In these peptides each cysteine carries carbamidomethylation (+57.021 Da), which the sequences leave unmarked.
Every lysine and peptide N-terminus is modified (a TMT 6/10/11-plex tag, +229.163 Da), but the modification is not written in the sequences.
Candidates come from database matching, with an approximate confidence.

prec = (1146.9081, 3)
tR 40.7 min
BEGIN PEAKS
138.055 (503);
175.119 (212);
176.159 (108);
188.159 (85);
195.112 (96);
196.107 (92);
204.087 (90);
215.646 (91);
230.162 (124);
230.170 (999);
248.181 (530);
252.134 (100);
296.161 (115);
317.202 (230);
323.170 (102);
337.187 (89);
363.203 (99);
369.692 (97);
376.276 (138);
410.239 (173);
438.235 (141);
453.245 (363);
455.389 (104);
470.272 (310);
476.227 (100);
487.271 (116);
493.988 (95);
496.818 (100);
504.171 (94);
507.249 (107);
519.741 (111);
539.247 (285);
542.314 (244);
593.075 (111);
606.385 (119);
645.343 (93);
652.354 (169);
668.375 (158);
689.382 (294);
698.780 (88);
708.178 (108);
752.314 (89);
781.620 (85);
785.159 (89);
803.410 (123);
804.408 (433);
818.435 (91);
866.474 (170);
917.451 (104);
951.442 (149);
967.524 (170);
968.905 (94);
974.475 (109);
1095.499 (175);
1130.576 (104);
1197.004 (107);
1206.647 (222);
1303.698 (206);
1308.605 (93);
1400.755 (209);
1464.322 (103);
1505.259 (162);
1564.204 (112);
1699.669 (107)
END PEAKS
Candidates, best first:
* SPGAFDM(+15.99)SGVGGSLAESVGSPPPAATPTPTPPTR | 0.90
Mods: oxidation on M7
Molecular formula: C146[13C]4H237N38[15N]O51S
Precursor error: +1.4 ppm
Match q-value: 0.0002
Residues whose order the peaks leave open: P2-A4, S8-G9, V10-G12, S13-S20, P23-A25, P27-T28, P29-T30, P31-T33
Identified fragments: [(175.12, "y1"), (470.27, "y4"), (668.38, "y6"), (866.47, "y8"), (967.52, "y9"), (1206.65, "y12"), (1303.70, "y13"), (652.35, "y13 2+"), (1400.76, "y14"), (317.20, "b1"), (542.31, "b4"), (689.38, "b5"), (804.41, "b6"), (951.44, "b7"), (1095.50, "b9"), (1308.61, "b12"), (453.25, "y4-NH3"), (974.48, "b8-CH4SO"), (296.16, "internal PTP"), (337.19, "internal PPAA"), (363.20, "internal PPPA"), (438.24, "internal PPAAT"), (230.17, "cleaved tag")]

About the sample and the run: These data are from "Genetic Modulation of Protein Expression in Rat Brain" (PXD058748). The sample under study is from Rattus norvegicus. Conditions of this sample: material: whole brain. The sample was digested using trypsin. Instrument: Orbitrap Fusion (fragmentation by HCD).